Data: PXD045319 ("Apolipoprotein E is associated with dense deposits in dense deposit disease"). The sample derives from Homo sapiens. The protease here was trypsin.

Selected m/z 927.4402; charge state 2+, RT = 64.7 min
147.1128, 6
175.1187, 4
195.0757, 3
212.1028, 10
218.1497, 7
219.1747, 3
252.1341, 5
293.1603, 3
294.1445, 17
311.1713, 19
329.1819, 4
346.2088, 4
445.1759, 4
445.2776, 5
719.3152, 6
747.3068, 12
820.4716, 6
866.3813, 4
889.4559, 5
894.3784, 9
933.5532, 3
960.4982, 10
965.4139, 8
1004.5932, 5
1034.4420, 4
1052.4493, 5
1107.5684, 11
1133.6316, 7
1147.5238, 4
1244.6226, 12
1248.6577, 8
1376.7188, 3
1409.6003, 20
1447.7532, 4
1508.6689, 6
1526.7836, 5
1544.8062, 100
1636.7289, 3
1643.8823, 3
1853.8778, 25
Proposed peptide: [-17.0265]-QYTSFHFASLEDVQAK
Confidence in the match: firm
Mods: cyclisation to pyroglutamate on the N-terminus
Chemical formula: C85H120N20O27
Monoisotopic mass: 1852.8632 Da
Precursor mass error: +1.4 ppm
Share of listed intensity explained: 45%
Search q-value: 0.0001
From protein: Serpin B3 (SERPINB3, P29508)
Measured neutral mass: 1852.866 Da
Residues the ladder does not order: Q1-F5, L10-D12
Interpreted peaks:
147.1128, 6 y1
175.1187, 4 ?
195.0757, 3 ?
212.1028, 10 ?
218.1497, 7 y2
219.1747, 3 ?
252.1341, 5 ?
293.1603, 3 ?
294.1445, 17 ?
311.1713, 19 ?
329.1819, 4 y3-NH3
346.2088, 4 y3
445.1759, 4 b4-H2O
445.2776, 5 y4
719.3152, 6 a6
747.3068, 12 b6
820.4716, 6 ?
866.3813, 4 a7
889.4559, 5 y8
894.3784, 9 b7
933.5532, 3 ?
960.4982, 10 y9
965.4139, 8 b8
1004.5932, 5 ?
1034.4420, 4 b9-H2O
1052.4493, 5 b9
1107.5684, 11 y10
1133.6316, 7 ?
1147.5238, 4 b10-H2O
1244.6226, 12 y11
1248.6577, 8 ?
1376.7188, 3 ?
1409.6003, 20 b12
1447.7532, 4 ?
1508.6689, 6 b13
1526.7836, 5 ?
1544.8062, 100 ?
1636.7289, 3 b14
1643.8823, 3 ?
1853.8778, 25 parent
Probable second peptide in the scan: NPVPAQDEALYQQLLR, charge 2, m/z 927.99; its peaks: 175.12 -> y1; 212.10 -> b2; 311.17 -> b3; 820.47 -> y6; 933.55 -> y7; 1004.59 -> y8; 1133.63 -> y9; 1248.66 -> y10; 1376.72 -> y11; 1447.75 -> y12; 1544.81 -> y13; 1643.88 -> y14